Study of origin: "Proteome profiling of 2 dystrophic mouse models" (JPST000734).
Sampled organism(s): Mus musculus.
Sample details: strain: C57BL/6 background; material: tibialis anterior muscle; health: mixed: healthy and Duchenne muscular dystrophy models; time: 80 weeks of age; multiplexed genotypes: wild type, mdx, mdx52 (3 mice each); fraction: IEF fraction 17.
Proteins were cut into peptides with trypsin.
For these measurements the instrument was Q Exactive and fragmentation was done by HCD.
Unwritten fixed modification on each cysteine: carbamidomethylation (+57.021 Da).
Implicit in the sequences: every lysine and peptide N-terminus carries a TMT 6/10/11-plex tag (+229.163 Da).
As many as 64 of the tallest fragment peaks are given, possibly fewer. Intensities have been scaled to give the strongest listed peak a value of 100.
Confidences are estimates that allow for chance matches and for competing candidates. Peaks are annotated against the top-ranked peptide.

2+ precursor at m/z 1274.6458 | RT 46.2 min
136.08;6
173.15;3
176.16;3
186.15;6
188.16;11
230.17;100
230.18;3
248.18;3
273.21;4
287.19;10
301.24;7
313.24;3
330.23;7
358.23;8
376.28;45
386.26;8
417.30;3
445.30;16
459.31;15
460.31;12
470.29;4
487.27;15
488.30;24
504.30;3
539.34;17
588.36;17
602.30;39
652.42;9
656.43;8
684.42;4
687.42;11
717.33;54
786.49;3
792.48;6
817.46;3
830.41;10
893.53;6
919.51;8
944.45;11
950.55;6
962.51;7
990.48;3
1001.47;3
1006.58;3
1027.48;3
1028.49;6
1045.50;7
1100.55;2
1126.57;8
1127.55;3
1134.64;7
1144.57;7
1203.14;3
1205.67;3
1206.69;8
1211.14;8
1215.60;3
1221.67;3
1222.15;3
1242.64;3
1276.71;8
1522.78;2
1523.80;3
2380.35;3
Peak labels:
376.28	y1 +K
539.34	y2 +Y
652.42	y3 +L
287.19	b1 +G
358.23	b2 +A
487.27	b3 +E
602.30	b4 +D
717.33	b5 +D
830.41	b6 +L
944.45	b7 +N
1045.50	b8 +T
1144.57	b9 +V
1215.60	b10 +A
792.48	y5-CH4SO
893.53	y6-CH4SO
1027.48	b8-H2O
1126.57	b9-H2O
330.23	a2
1242.64	parent-CH4SO^2
136.08	imm(Y)
230.17	intact tag
First choice: GAEDDLNTVAAGTM(ox)TGM(ox)LYK (90%)
Modified residues: oxidation on M14 and oxidation on M17 | Protein match: Mitochondrial import inner membrane translocase subunit Tim23 (Timm23, Q9WTQ8) | Location: 150-169 | Organism: Mus musculus | Measured neutral mass: 2547.277 Da | Order not shown by the fragments: A11-M17